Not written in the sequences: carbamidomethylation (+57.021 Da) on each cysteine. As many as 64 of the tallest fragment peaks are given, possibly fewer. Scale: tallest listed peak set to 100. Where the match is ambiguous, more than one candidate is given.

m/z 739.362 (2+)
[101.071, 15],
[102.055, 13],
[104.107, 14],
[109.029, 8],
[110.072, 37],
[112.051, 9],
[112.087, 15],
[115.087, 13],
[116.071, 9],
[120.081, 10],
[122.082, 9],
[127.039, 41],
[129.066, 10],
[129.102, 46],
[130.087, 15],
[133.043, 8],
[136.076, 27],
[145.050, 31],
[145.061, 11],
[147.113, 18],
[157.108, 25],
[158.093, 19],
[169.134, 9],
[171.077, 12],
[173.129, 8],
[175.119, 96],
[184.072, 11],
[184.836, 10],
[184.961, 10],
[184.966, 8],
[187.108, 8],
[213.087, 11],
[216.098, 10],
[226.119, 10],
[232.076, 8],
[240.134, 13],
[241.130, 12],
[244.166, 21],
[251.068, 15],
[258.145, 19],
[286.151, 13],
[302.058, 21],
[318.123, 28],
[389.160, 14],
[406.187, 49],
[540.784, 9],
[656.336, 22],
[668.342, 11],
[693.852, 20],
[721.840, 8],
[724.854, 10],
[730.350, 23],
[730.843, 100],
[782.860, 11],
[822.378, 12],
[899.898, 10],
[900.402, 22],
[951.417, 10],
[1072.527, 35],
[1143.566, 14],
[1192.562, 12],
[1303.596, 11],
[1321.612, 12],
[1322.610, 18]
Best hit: RELQESSLEACR
ID confidence: confident, 99%
Explained intensity: 47%
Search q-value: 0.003
Measured neutral mass: 1476.709 Da
Peptide ends: one end was not made by the enzyme
Order not shown by the fragments: L3-Q4, S6-E9
Ions assigned: Imm-Q = 101.071, Imm-E = 102.055, Imm-R-NH3 = 112.087, Imm-C(cam) = 133.043, y1-H2O = 157.108, y1-NH3 = 158.093, y1 = 175.119, b2 = 286.151, y2-NH3 = 318.123, y3-NH3 = 389.160, y3 = 406.187, b5 = 656.336, precursor-H2O^2+ = 730.350, precursor-NH3^2+ = 730.843, y7 = 822.378, y8 = 951.417, b9 = 1072.527, b10 = 1143.566, y10 = 1192.562, b11 = 1303.596, y11 = 1321.612, y11 isotope = 1322.610

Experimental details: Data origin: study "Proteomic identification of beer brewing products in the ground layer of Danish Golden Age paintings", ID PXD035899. Conditions of this sample: material: painting ground layer (canvas). The proteins underwent trypsin digestion. The instrument in this experiment was Q Exactive HF; ions were fragmented by HCD.